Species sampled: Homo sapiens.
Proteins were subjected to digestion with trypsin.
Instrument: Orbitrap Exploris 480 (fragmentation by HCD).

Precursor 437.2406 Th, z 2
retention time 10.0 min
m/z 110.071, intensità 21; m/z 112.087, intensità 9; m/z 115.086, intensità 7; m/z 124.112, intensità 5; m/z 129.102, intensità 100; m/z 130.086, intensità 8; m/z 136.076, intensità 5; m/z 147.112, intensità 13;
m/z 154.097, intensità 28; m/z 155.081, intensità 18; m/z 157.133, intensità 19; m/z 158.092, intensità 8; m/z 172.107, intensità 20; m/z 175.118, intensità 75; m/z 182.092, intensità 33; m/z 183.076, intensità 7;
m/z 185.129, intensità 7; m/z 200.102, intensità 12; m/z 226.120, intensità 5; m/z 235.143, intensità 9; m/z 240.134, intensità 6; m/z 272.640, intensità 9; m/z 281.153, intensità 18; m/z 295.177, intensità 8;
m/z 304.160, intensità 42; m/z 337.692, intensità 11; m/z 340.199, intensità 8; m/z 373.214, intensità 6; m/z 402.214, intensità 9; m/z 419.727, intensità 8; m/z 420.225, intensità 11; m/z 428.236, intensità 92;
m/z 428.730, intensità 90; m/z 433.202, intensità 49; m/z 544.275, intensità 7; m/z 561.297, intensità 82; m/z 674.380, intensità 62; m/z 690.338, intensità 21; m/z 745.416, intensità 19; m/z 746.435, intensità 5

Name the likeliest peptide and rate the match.
QAIKEER
How sure: 0.99

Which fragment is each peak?
  175.12 y(1)+
  304.16 y(2)+
  433.20 y(3)+
  561.30 y(4)+
  281.15 y(4)++
  674.38 y(5)+
  337.69 y(5)++
  745.42 y(6)+
  373.21 y(6)++
  200.10 b(2)+
  158.09 y(1)-NH3+
  544.28 y(4)-NH3+
  272.64 y(4)-NH3++
  182.09 b(2)-H2O+
  183.08 b(2)-NH3+
  295.18 b(3)-H2O+
  172.11 a(2)+
  428.24 p-H2O++
  428.73 p-NH3++
  157.13 int. AI-CO
  185.13 int. AI
  112.09 imm R-NH3

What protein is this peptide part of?
Protein LTV1 homolog (LTV1, Q96GA3), residues 432 to 438.

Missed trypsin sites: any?
1, after K4.

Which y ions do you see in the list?
y1, y2, y3, y4, y5 and y6.